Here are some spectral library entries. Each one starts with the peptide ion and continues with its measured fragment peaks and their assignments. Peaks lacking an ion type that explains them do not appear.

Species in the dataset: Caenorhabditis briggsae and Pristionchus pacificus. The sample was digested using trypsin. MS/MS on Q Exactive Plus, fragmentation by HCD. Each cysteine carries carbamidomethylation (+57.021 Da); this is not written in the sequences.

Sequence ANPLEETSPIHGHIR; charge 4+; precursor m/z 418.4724
158.093 , 12 "a2"; 169.061 , 33 "b2-NH3"; 175.119 , 36 "y1"; 186.088 , 51 "b2"; 277.164 , 26 "y7+++"; 283.142 , 16 "b3";
310.175 , 94 "y5++"; 340.186 , 21 "internal PLE"; 366.717 , 16 "y6++"; 396.226 , 11 "b4"; 415.244 , 100 "y7++"; 458.760 , 43 "y8++";
469.230 , 12 "internal PLEE"; 482.283 , 46 "y4"; 495.932 , 21 "y13+++"; 496.266 , 21 "y13+++ iso1"; 509.286 , 17 "y9++"; 564.797 , 16 "y10-H2O++";
573.804 , 12 "y10++"; 629.322 , 18 "y11-H2O++"; 638.326 , 21 "y11++"; 829.480 , 13 "y7"
Chance of being right: 99%

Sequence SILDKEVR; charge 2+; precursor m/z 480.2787
72.082 , 26 "immonium V"; 84.045 , 9 "immonium E-H2O"; 84.082 , 19 "immonium K-NH3"; 86.097 , 75 "immonium L/I"; 88.040 , 4 "immonium D"; 102.056 , 8 "immonium E";
173.129 , 100 "a2"; 175.119 , 15 "y1"; 201.124 , 49 "b2"; 229.119 , 6 "internal LD"; 274.187 , 15 "y2"; 323.681 , 4 "y5++";
380.222 , 40 "y6++"; 403.233 , 5 "y3"; 436.765 , 7 "y7++"; 471.274 , 6 "precursor-H2O++"; 531.325 , 13 "y4"; 646.353 , 30 "y5";
759.435 , 48 "y6"
Chance of being right: 99%

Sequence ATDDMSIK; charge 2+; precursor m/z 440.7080
74.061 , 34 "immonium T"; 84.081 , 13 "immonium K-NH3"; 86.097 , 41 "immonium L/I"; 104.053 , 8 "immonium M"; 129.102 , 14 "y1-H2O"; 130.087 , 12 "y1-NH3";
145.097 , 100 "a2"; 147.113 , 32 "y1"; 155.082 , 16 "b2-H2O"; 173.092 , 63 "b2"; 189.087 , 16 "internal TD-CO"; 199.072 , 5 "internal TD-H2O";
217.082 , 9 "internal TD"; 260.198 , 11 "y2"; 270.109 , 6 "b3-H2O"; 347.229 , 12 "y3"; 405.189 , 12 "y7++"; 431.703 , 11 "precursor-H2O++";
449.134 , 8 "internal DDMS"; 478.270 , 16 "y4"; 593.296 , 23 "y5"; 708.324 , 81 "y6"; 809.372 , 26 "y7"
Chance of being right: 99%

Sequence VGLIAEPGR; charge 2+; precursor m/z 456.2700
70.066 , 8 "immonium P"; 72.082 , 41 "immonium V"; 84.045 , 4 "immonium E-H2O"; 86.097 , 100 "immonium L/I"; 102.056 , 2 "immonium E"; 129.103 , 11 "a2";
143.118 , 2 "internal GL-CO"; 157.097 , 10 "b2"; 157.133 , 2 "internal IA-CO"; 171.113 , 3 "internal GL"; 175.119 , 7 "y1"; 185.128 , 2 "internal IA";
199.180 , 11 "internal LI-CO"; 227.176 , 5 "internal LI"; 270.181 , 30 "b3"; 284.197 , 3 "internal GLI"; 312.166 , 3 "y3-NH3"; 321.682 , 4 "y6++";
329.193 , 20 "y3"; 355.271 , 6 "a4"; 383.265 , 2 "b4"; 458.237 , 12 "y4"; 529.273 , 54 "y5"; 642.357 , 25 "y6";
755.438 , 4 "y7"; 812.462 , 13 "y8"
Chance of being right: 99%

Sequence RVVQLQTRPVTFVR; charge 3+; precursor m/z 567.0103
120.081 , 43 "b2-NH3++"; 157.108 , 12 "y1-H2O"; 158.092 , 11 "y1-NH3"; 169.133 , 5 "internal PV-CO"; 175.119 , 77 "y1"; 197.128 , 8 "internal PV";
201.123 , 10 "internal VT"; 228.134 , 6 "internal VQ"; 242.153 , 10 "b4++"; 257.163 , 7 "y2-NH3"; 483.305 , 13 "b4"; 491.302 , 31 "b8++";
561.006 , 11 "precursor-H2O+++"; 561.336 , 100 "precursor-NH3+++"; 596.391 , 7 "b5"; 630.879 , 9 "b11-H2O++"; 639.888 , 13 "b11++"; 704.911 , 6 "b12-NH3++";
713.418 , 23 "b12++"; 713.922 , 28 "b12++ iso1"; 718.426 , 34 "y6"; 722.427 , 11 "y12++"; 722.930 , 11 "y12++ iso1"; 724.441 , 7 "b6";
762.954 , 44 "b13++"; 771.962 , 26 "y13++"; 958.544 , 9 "y8-NH3"
Chance of being right: 99%